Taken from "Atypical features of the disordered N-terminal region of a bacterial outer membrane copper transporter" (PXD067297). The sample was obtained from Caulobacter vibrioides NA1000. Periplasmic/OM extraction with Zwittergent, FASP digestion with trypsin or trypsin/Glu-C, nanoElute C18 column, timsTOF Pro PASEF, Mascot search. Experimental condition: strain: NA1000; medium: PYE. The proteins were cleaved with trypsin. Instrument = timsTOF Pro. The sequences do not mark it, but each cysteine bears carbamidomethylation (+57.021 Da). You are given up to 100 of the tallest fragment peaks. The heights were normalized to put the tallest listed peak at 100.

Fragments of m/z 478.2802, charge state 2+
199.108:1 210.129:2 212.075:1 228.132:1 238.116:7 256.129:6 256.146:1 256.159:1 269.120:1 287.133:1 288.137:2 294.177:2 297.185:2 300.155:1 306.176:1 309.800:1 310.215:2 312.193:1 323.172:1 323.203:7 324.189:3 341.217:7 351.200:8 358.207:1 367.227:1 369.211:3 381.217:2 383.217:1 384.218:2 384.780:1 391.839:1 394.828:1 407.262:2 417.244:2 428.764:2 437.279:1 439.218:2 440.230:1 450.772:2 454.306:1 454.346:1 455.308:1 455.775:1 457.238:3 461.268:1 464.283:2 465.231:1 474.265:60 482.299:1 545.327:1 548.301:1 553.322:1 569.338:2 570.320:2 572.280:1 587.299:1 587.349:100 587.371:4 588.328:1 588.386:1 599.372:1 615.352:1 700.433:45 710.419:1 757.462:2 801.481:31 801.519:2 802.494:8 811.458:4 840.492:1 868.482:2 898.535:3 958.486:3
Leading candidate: GPTIIGLER
Conf.: 99%
PTMs: none
Calculated mass: 954.5498 Da
Error: -4.2 ppm
Intensity explained: 76%
Backbone bonds with an ion: 6 of 8
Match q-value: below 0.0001
Taxon: Caulobacter vibrioides
Termini: one end was not made by the enzyme
Annotated peaks: 199.108 is internal PT, 228.132 is a(3), 238.116 is b(3)-H2O, 256.129 is b(3), 287.133 is y(2)-NH3, 294.177 is y(5) 2+, 300.155 is internal GLE, 312.193 is internal PTI, 341.217 is a(4), 351.200 is b(4)-H2O, 369.211 is b(4), 417.244 is y(3), 457.238 is y(4)-NH3, 464.283 is b(5)-H2O, 474.265 is y(4), 482.299 is b(5), 569.338 is y(5)-H2O, 570.320 is y(5)-NH3, 587.349 is y(5), 700.433 is y(6), 801.481 is y(7), 898.535 is y(8)